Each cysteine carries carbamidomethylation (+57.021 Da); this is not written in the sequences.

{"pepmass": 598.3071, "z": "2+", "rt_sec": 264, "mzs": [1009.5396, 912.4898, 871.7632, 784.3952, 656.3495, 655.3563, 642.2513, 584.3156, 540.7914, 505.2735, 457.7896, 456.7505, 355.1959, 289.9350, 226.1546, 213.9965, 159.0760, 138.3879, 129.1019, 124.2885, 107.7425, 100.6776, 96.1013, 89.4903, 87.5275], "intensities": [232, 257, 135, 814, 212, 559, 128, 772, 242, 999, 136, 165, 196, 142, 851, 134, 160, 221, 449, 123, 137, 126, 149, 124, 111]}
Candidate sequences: {"DAPKEAPSQPR": "almost certain"}
Modifications: none | Calculated mass: 1194.5993 Da | Intensity explained: 69% | Bond coverage: 6 of 10 | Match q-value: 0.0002 | Protein: Hyaluronan/mRNA-binding protein domain-containing protein (ASPBRDRAFT_51804, A0A1L9UWQ5) | Measured neutral mass: 1194.600 Da
Identified fragments:
y5 584.3156
y6 655.3563
y7 784.3952
y8 912.4898
y8^2+ 456.7505
y9 1009.5396
y9^2+ 505.2735
y10^2+ 540.7914
a2 159.0760
PK internal 226.1546
PKE internal 355.1959

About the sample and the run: Sample source (organism): Aspergillus brasiliensis CBS 101740. Sample conditions: strain: CBS 101740; material: conidia; treatment: untreated control; dose: 0 J/cm2. Proteolysis: trypsin. MS used: Q Exactive HF.